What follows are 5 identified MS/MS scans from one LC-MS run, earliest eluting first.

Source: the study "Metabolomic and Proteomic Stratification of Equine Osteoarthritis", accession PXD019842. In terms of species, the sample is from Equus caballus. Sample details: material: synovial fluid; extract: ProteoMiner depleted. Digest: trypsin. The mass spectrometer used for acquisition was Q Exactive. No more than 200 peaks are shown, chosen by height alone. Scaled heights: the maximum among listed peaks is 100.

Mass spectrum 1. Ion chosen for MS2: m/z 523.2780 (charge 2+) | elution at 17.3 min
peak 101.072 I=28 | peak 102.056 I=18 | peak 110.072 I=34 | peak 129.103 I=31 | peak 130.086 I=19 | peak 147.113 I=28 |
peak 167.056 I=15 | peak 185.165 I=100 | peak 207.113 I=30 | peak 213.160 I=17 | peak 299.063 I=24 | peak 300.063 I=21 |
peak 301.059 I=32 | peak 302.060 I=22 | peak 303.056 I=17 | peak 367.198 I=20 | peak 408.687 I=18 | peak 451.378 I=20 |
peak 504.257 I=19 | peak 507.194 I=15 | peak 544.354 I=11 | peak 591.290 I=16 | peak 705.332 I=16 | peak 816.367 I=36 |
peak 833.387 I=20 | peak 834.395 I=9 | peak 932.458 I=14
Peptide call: IVQNSHGYK
Confidence: 0.99
Calculated monoisotopic mass: 1044.5352 Da
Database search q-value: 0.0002
Measured neutral mass: 1044.541 Da
Order not fixed by the main ion series: G7-Y8
Fragment assignments: 147.113 (y1 +K) | 367.198 (y3 +GY) | 504.257 (y4 +H) | 591.290 (y5 +S) | 705.332 (y6 +N) | 833.387 (y7 +Q) | 932.458 (y8 +V) | 213.160 (b2 +IV) | 129.103 (y1-H2O) | 130.086 (y1-NH3) | 816.367 (y7-NH3) | 408.687 (y7-NH3++) | 185.165 (a2) | 101.072 (imm. Q) | 110.072 (imm. H) | 834.395 (y7 isotope)

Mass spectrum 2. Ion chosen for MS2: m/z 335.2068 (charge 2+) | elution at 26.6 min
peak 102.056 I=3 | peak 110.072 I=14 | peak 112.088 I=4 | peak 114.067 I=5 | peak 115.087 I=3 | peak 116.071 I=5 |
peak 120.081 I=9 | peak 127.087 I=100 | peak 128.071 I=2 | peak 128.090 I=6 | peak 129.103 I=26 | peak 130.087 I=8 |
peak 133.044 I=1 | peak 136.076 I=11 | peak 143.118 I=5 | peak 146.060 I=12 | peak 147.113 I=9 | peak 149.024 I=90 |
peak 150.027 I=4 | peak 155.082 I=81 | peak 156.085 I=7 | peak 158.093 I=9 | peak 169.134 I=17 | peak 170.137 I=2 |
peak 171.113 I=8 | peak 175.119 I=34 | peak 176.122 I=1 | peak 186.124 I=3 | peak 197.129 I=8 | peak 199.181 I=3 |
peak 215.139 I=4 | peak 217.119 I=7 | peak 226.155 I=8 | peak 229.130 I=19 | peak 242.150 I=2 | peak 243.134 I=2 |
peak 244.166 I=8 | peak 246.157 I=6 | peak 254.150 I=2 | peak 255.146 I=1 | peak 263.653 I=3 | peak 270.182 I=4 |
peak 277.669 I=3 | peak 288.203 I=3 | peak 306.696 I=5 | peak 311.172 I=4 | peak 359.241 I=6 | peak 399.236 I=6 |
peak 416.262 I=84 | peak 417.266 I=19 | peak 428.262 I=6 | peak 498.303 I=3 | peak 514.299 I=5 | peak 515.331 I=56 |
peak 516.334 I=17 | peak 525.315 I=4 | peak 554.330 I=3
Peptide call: GPVGLAR
Confidence: 0.99
Calculated monoisotopic mass: 668.3970 Da
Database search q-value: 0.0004
Measured neutral mass: 668.399 Da
Order not fixed by the main ion series: none
Fragment assignments: 175.119 (y1 +R) | 246.157 (y2 +A) | 359.241 (y3 +L) | 416.262 (y4 +G) | 515.331 (y5 +V) | 306.696 (y6++ +P) | 155.082 (b2 +GP) | 254.150 (b3 +V) | 311.172 (b4 +G) | 158.093 (y1-NH3) | 229.130 (y2-NH3) | 399.236 (y4-NH3) | 498.303 (y5-NH3) | 127.087 (a2) | 226.155 (a3) | 143.118 (internal-GL-CO) | 169.134 (internal-PV-CO) | 171.113 (internal-GL) | 197.129 (internal-PV) | 242.150 (internal-GLA) | 270.182 (internal-VGL) | 112.088 (imm. R-NH3) | 128.090 (a2 isotope) | 156.085 (b2 isotope) | 170.137 (internal-PV-CO isotope) | 176.122 (y1 isotope) | 417.266 (y4 isotope) | 516.334 (y5 isotope)

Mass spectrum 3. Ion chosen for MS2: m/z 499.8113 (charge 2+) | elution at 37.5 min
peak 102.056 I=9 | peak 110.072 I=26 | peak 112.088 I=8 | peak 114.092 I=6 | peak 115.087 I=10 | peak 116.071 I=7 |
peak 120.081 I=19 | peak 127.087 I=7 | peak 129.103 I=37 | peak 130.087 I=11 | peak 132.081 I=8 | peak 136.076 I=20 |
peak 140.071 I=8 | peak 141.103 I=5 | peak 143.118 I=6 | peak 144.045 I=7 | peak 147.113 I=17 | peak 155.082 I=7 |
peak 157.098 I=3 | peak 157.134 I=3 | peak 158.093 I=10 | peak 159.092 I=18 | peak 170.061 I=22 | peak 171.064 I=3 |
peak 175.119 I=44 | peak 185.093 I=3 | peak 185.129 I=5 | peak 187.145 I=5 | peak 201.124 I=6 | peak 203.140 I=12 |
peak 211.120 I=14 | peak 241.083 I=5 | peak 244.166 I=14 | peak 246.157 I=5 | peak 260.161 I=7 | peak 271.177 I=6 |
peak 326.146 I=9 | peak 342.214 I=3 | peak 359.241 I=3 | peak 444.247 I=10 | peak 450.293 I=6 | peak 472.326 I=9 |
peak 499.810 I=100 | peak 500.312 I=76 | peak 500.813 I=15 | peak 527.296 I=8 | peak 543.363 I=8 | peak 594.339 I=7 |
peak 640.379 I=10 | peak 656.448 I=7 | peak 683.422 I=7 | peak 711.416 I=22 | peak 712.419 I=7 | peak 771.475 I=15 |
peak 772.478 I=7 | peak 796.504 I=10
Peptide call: ARDLALAIR
Confidence: 0.99
Calculated monoisotopic mass: 997.6033 Da
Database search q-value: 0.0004
Measured neutral mass: 997.608 Da
Order not fixed by the main ion series: A1-R2
Fragment assignments: 175.119 (y1 +R) | 359.241 (y3 +AI) | 472.326 (y4 +L) | 543.363 (y5 +A) | 656.448 (y6 +L) | 771.475 (y7 +D) | 527.296 (b5) | 640.379 (b6 +L) | 711.416 (b7 +A) | 158.093 (y1-NH3) | 271.177 (y2-NH3) | 342.214 (y3-NH3) | 211.120 (b2-NH3) | 326.146 (b3-NH3) | 683.422 (a7) | 499.810 (precursor++) | 112.088 (imm. R-NH3) | 500.312 (precursor++ isotope) | 500.813 (precursor++ 2nd isotope) | 712.419 (b7 isotope) | 772.478 (y7 isotope)

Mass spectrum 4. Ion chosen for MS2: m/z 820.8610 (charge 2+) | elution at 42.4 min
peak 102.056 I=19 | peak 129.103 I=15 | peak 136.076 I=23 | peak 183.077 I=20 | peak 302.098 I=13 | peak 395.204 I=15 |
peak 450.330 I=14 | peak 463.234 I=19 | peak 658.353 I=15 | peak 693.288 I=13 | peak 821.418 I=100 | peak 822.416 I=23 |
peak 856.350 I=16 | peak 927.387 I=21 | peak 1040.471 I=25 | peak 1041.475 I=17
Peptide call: EAEDGVIAYDDC[Carbamidomethyl]GVK
Confidence: 0.90
Calculated monoisotopic mass: 1639.7036 Da
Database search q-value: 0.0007
Measured neutral mass: 1639.707 Da
Order not fixed by the main ion series: E1-V6, C12-K15
Fragment assignments: 463.234 (y4) | 693.288 (y6 +DD) | 856.350 (y7 +Y) | 927.387 (y8 +A) | 1040.471 (y9 +I) | 129.103 (y1-H2O) | 183.077 (b2-H2O) | 102.056 (a1) | 302.098 (internal-EDG) | 136.076 (imm. Y) | 1041.475 (y9 isotope)

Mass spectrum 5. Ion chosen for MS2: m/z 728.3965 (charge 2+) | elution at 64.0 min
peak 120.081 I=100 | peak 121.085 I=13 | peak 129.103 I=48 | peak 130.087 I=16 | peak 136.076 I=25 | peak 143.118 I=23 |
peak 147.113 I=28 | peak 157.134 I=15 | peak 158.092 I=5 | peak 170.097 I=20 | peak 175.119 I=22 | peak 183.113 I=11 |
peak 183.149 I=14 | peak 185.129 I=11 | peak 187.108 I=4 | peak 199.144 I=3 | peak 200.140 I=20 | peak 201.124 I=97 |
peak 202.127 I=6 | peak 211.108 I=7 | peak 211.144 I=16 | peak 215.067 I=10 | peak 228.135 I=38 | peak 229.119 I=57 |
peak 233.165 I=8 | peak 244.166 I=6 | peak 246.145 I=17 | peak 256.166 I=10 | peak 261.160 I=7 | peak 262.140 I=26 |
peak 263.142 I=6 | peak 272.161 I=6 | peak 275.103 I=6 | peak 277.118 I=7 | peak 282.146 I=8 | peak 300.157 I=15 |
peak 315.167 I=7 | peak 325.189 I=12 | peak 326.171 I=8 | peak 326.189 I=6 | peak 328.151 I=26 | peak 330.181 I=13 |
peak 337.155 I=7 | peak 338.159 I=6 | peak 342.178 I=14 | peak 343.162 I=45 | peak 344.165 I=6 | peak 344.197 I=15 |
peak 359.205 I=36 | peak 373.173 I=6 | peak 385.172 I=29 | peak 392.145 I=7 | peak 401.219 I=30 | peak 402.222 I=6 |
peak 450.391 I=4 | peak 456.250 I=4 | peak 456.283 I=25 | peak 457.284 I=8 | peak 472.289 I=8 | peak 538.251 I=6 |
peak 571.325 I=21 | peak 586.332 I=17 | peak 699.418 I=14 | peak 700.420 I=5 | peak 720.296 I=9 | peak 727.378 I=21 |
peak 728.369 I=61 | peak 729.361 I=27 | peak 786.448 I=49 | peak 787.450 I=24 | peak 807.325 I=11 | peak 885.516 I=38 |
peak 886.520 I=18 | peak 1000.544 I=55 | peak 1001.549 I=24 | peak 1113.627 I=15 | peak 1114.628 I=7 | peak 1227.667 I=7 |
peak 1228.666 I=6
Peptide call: DLNLDVSINLPSR
Confidence: 0.99
Calculated monoisotopic mass: 1454.7729 Da
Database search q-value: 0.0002
Measured neutral mass: 1454.778 Da
Order not fixed by the main ion series: D1-L2, P11-S12
Fragment assignments: 175.119 (y1 +R) | 359.205 (y3 +PS) | 472.289 (y4 +L) | 586.332 (y5 +N) | 699.418 (y6 +I) | 786.448 (y7 +S) | 885.516 (y8 +V) | 1000.544 (y9 +D) | 1113.627 (y10 +L) | 1227.667 (y11 +N) | 229.119 (b2 +DL) | 343.162 (b3 +N) | 456.250 (b4 +L) | 158.092 (y1-NH3) | 342.178 (y3-NH3) | 211.108 (b2-H2O) | 201.124 (a2) | 315.167 (a3) | 325.189 (internal-NLP) | 202.127 (a2 isotope) | 326.189 (internal-NLP isotope) | 344.165 (b3 isotope) | 700.420 (y6 isotope) | 787.450 (y7 isotope) | 886.520 (y8 isotope) | 1001.549 (y9 isotope) | 1114.628 (y10 isotope) | 1228.666 (y11 isotope)